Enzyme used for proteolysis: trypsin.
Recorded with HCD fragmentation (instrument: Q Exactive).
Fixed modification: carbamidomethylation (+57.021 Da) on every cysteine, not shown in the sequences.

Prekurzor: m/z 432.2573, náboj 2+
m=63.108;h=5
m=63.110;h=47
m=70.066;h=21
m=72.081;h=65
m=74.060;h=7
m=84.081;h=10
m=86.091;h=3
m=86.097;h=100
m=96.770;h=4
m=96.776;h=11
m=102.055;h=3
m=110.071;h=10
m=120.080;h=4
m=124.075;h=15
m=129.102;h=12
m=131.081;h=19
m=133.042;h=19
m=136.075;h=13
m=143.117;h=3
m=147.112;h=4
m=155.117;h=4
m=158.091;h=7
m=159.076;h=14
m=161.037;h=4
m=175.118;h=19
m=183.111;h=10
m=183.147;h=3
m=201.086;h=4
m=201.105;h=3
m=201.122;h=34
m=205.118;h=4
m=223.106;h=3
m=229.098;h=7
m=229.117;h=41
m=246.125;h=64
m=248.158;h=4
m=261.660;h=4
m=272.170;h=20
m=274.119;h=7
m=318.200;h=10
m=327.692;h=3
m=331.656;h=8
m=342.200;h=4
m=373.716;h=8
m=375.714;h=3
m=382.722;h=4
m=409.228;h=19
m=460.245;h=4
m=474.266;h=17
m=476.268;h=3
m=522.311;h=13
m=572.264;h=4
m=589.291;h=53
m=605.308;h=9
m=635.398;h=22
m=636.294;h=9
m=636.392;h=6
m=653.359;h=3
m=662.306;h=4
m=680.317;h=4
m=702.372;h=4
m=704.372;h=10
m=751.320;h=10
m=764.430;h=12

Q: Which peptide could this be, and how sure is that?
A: VEILHPR (confident)

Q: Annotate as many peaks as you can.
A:
86.097  immonium L/I
72.081  immonium V
229.117  b2
201.122  a2
635.398  y5
70.066  immonium P
272.170  y2
409.228  y3
175.118  y1
522.311  y4
764.430  y6
110.071  immonium H
318.200  y5++
373.716  y6-H2O++
158.091  y1-NH3
342.200  b3
382.722  y6++
261.660  y4++
102.055  immonium E

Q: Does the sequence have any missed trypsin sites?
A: No, none.

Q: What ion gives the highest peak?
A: The peak at m/z 86.097 comes from immonium L/I, that is, the immonium ion of leucine or isoleucine.